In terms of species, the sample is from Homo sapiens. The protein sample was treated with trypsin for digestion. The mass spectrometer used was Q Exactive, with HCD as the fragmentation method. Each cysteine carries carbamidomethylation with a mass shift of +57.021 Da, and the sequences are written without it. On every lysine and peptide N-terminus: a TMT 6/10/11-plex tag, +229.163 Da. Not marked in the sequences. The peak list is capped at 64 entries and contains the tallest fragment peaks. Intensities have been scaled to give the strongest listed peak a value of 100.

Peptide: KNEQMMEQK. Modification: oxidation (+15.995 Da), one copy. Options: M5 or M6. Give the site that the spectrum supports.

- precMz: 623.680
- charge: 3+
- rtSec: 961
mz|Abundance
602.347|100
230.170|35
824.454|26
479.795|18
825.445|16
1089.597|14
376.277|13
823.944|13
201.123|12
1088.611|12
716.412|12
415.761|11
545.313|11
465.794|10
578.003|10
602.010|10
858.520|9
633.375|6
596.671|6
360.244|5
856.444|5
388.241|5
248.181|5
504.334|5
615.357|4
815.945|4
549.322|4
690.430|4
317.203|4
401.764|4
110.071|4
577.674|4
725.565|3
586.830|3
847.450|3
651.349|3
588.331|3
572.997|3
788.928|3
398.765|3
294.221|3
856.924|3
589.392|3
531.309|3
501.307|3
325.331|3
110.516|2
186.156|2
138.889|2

The modification is assigned to M6: KNEQMM[Oxidation]EQK. On the basis of b5²⁺ at 545.313 and b5 at 1089.597, the site that fits is M6, not M5.

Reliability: 98%
What each peak is: 230.170 cleaved tag, 294.221 b1²⁺, 376.277 y1, 415.761 b3²⁺, 479.795 b4²⁺, 504.334 y2, 545.313 b5²⁺, 602.347 precursor-CH4SO³⁺, 615.357 y3-H2O, 633.375 y3, 716.412 y4-CH4SO, 847.450 y5-CH4SO, 1089.597 b5